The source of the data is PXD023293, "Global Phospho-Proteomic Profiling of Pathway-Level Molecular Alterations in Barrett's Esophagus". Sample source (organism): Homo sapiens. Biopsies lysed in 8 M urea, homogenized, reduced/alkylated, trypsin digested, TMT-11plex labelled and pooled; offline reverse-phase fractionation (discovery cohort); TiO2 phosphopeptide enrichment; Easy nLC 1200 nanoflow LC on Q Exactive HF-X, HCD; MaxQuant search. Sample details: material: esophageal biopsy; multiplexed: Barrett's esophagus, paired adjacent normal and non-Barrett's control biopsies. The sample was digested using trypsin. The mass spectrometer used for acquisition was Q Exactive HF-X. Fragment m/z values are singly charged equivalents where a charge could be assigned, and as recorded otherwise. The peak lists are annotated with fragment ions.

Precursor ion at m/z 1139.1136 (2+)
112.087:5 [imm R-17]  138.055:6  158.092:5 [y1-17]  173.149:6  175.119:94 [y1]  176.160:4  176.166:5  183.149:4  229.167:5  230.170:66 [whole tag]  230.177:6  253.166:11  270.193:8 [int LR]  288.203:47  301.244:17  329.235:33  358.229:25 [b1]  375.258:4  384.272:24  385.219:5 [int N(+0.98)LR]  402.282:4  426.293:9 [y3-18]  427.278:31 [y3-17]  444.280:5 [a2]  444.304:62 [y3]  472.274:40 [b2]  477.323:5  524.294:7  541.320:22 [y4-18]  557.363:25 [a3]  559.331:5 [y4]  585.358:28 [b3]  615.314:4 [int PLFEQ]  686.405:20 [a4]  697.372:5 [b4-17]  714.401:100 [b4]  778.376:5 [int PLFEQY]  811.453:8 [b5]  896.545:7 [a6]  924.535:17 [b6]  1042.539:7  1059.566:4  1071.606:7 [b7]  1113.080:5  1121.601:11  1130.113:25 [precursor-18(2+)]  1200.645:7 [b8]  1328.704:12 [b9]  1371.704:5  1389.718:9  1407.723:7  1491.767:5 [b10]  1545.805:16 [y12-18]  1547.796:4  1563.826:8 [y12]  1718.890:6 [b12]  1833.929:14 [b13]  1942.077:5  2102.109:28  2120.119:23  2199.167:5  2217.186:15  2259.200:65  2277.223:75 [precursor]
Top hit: (+229.16)-QNLEPLFEQYINN(+0.98)LRR
Reliability: 99%
Calculated monoisotopic mass: 2276.2116 Da
Precursor error: +0.5 ppm
Cleavages seen: 13 of 15
Observed mass: 2276.213 Da